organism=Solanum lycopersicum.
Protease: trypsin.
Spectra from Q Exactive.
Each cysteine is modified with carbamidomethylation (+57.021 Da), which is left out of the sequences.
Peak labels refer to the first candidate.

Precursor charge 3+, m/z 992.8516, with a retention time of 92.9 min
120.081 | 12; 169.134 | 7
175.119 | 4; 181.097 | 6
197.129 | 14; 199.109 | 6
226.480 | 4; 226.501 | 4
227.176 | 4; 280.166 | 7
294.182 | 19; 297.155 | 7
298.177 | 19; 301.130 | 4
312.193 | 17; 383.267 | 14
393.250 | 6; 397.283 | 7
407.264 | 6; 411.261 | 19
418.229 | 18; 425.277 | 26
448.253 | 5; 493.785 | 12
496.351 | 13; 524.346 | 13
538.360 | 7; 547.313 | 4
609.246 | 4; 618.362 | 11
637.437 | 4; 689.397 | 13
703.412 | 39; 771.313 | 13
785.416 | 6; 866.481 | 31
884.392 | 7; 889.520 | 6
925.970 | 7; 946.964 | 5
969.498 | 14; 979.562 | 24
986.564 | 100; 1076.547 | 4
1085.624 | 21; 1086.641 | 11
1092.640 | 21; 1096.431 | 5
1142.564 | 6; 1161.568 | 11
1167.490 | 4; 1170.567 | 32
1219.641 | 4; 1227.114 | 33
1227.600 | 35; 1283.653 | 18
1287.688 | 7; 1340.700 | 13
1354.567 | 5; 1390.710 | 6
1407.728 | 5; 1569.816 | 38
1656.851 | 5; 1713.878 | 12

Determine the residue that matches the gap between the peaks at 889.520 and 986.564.
Between the peaks lies a gap of 97.044, matching proline (P), for which the residue mass is 97.053.

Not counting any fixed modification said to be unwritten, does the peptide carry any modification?
None.

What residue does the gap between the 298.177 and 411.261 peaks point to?
They sit 113.084 apart, and that matches leucine or isoleucine (L/I) (residue mass 113.084).

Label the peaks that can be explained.
y1 +R at 175.119; y4 +VSS at 448.253; y5 +V at 547.313; y6 +A at 618.362; y7 +A at 689.397; y9 +SI at 889.520; y10 +P at 986.564; y10²⁺ at 493.785; y11 +V at 1085.624; y13 +SD at 1287.688; y16 +PGQ at 1569.816; y16²⁺ at 785.416; y17 +S at 1656.851; y18 +G at 1713.878; y19²⁺ +H at 925.970; y20²⁺ +S at 969.498; y22²⁺ +DV at 1076.547; y24²⁺ +GM at 1170.567; y25²⁺ +L at 1227.114; y26²⁺ +I at 1283.653; y28²⁺ +TI at 1390.710; b2 +VP at 197.129; b3 +T at 298.177; b4 +I at 411.261; b5 +I at 524.346; b6 +L at 637.437; b14 at 1407.728; y24-H2O²⁺ at 1161.568; b3-H2O at 280.166; b4-H2O at 393.250; a2 at 169.134; a4 at 383.267; a5 at 496.351; int PT-H2O at 181.097; int PT at 199.109; int II at 227.176; int PTI-H2O at 294.182; int PTI at 312.193; int IILG at 397.283; int PTII at 425.277; int PTIIL at 538.360

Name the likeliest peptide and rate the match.
VPTIILGMDVSHGSPGQSDVPSIAAVVSSR (prob. 99%)

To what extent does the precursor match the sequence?
The computed m/z is 992.8535; the error is therefore -1.9 ppm.

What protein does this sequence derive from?
AGO4A (AGO4A, K4AT92), residues 636 to 665.